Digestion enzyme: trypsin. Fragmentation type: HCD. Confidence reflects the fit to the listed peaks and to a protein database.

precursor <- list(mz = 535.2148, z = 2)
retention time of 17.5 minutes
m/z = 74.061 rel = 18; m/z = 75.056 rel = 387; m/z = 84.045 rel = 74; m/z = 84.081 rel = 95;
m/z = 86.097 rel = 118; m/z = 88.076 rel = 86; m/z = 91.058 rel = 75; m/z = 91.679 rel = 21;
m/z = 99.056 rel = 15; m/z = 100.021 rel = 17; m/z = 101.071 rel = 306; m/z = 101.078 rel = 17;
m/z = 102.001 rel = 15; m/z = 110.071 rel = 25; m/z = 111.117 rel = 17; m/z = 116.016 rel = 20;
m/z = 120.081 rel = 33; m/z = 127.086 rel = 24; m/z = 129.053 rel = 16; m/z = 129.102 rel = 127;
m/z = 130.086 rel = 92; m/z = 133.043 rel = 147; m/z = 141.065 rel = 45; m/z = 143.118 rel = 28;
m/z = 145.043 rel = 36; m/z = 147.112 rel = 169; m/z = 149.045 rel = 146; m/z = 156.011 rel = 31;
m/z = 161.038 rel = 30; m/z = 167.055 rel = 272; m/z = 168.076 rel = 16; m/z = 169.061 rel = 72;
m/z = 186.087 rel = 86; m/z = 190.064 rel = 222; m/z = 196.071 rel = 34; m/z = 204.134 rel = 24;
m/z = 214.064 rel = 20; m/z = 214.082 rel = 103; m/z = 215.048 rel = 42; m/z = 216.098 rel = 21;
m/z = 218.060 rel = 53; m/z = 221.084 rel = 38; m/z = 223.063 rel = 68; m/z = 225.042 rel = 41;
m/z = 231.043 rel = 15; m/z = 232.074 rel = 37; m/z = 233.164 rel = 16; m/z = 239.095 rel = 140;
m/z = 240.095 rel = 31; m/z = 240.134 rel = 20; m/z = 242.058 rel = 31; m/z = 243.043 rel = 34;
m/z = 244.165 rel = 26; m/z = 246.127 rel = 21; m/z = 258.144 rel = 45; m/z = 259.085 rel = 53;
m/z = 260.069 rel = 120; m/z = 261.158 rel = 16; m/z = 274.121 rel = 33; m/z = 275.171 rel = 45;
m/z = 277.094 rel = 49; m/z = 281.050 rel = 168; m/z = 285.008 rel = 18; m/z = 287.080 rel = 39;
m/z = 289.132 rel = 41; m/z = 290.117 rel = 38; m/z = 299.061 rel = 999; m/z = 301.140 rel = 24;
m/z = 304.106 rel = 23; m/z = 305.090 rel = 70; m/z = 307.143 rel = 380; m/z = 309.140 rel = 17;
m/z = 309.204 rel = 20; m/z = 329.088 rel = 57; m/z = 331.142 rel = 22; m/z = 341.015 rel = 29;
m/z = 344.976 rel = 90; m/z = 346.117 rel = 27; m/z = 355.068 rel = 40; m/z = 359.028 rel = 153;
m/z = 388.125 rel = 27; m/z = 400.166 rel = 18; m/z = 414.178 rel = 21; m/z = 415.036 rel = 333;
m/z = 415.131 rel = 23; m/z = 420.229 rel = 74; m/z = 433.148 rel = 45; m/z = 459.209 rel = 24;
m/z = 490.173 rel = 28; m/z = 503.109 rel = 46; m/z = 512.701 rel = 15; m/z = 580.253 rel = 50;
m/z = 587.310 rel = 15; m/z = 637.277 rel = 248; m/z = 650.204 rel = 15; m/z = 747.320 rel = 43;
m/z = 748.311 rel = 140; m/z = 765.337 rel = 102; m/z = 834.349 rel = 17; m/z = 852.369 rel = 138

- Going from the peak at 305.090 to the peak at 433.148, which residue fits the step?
  With a residue mass of 128.059, glutamine (Q) matches the gap of 128.058.

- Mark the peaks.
  147.11 [y1], 307.14 [y2], 420.23 [y3], 580.25 [y4], 637.28 [y5], 765.34 [y6], 852.37 [y7], 218.06 [b1], 305.09 [b2], 433.15 [b3], 490.17 [b4], 650.20 [b5], 129.10 [y1-H2O], 130.09 [y1-NH3], 289.13 [y2-H2O], 290.12 [y2-NH3], 748.31 [y6-NH3], 834.35 [y7-H2O], 287.08 [b2-H2O], 415.13 [b3-H2O], 190.06 [a1], 277.09 [a2], 331.14 [GC(+57.02)I internal], 346.12 [QGC(+57.02) internal], 84.05 [imm(Q-NH3)], 84.08 [imm(K-NH3)], 86.10 [imm(L/I)], 101.07 [imm(Q)], 133.04 [imm(C(cam))]

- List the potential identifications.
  {"(+57.02)-C(+57.02)SQGC(+57.02)IC(+57.02)K": "90%"}

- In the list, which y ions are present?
  y1, y2, y3, y4, y5, y6 and y7.

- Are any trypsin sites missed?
  No.

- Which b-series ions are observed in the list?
  b1, b2, b3, b4 and b5.